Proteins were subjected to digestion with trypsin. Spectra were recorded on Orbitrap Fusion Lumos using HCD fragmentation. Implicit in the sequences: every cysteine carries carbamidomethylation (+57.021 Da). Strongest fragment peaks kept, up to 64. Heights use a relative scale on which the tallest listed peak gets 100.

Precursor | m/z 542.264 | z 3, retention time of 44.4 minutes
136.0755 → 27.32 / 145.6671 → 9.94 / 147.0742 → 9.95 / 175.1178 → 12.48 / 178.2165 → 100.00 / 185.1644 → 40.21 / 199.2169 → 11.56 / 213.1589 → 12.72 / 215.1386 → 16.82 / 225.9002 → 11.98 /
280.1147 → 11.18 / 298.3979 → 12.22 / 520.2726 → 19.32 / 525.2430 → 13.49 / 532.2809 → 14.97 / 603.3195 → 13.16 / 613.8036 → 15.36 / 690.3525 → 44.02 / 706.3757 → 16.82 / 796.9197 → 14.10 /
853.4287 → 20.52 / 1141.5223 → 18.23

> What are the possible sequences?
IEQIQCYSAK[GG]DR
Confidence: almost certain

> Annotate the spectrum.
175.12 → y1
532.28 → y3
603.32 → y4
690.35 → y5
853.43 → y6
1141.52 → y8
215.14 → a2
136.08 → imm. Y

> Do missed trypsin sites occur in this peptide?
None were missed.

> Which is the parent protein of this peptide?
Nuclear pore complex protein Nup98-Nup96 (NUP98, P52948), residues 1730 to 1741.

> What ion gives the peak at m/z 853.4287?
The signal at m/z 853.4287 is annotated y6: the last 6 residues (YSAKDR), charge 1+.